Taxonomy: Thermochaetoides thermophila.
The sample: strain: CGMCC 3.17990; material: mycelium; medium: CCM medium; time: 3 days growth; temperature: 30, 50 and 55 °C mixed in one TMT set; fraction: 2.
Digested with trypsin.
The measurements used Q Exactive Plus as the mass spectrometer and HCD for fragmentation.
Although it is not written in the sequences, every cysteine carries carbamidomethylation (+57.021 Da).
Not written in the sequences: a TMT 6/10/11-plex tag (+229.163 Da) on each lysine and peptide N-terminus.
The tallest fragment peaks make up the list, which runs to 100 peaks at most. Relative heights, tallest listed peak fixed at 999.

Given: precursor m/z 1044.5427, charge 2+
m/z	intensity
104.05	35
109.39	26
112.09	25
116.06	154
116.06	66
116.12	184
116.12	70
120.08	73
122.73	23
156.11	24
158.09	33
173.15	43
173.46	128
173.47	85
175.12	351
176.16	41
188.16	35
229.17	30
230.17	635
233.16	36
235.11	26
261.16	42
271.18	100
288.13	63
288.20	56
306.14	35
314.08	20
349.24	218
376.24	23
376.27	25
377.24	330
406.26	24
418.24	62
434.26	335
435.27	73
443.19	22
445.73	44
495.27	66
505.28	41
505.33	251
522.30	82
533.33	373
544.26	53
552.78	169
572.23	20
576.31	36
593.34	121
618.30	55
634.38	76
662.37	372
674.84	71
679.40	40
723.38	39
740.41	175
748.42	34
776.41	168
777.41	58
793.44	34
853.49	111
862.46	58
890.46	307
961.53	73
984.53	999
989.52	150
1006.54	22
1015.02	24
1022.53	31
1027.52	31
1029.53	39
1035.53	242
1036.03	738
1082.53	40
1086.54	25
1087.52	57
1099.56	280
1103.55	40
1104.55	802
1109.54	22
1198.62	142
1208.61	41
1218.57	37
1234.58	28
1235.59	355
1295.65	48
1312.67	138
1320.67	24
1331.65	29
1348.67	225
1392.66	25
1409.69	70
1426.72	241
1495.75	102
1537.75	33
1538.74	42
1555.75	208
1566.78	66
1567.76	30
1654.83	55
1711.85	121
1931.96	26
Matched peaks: 175.12 y1 +R, 288.20 y2 +I, 435.27 y3 +F, 522.30 y4 +S, 593.34 y5 +A, 740.41 y6 +F, 853.49 y7 +I, 984.53 y8 +M, 1099.56 y9 +D, 1198.62 y10 +V, 1312.67 y11 +N, 1426.72 y12 +N, 1555.75 y13 +E, 1654.83 y14 +V, 1711.85 y15 +G, 377.24 b1 +F, 434.26 b2 +G, 533.33 b3 +V, 662.37 b4 +E, 776.41 b5 +N, 890.46 b6 +N, 989.52 b7 +V, 1104.55 b8 +D, 1235.59 b9 +M, 1348.67 b10 +I, 1495.75 b11 +F, 1566.78 b12 +A, 158.09 y1-NH3, 271.18 y2-NH3, 418.24 y3-NH3, 505.28 y4-NH3, 576.31 y5-NH3, 723.38 y6-NH3, 1082.53 y9-NH3, 1295.65 y11-NH3, 1409.69 y12-NH3, 1537.75 y13-H2O, 1538.74 y13-NH3, 1086.54 b8-H2O, 1087.52 b8-NH3, 1218.57 b9-NH3, 1331.65 b10-NH3, 349.24 a1, 406.26 a2, 505.33 a3, 634.38 a4, 748.42 a5, 862.46 a6, 961.53 a7, 1320.67 a10, 1035.53 p-H2O 2+, 1036.03 p-NH3 2+, 233.16 internal-IF-CO, 235.11 internal-SF, 261.16 internal-IF, 288.13 internal-FAS-H2O, 306.14 internal-FAS, 443.19 internal-NNVD, 104.05 immonium M, 112.09 immonium R-NH3, 120.08 immonium F, 230.17 cleaved tag
Candidates:
1. FGVENNVDMIFASFIR, 0.99
PTMs: only the fixed ones; Monoisotopic mass: 2087.0713 Da; Bond coverage: 15 of 15; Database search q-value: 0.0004; Protein match: Pyruvate kinase (CTHT_0017880, G0S2N6); Precursor neutral mass: 2087.071 Da; Residues whose order the peaks leave open: none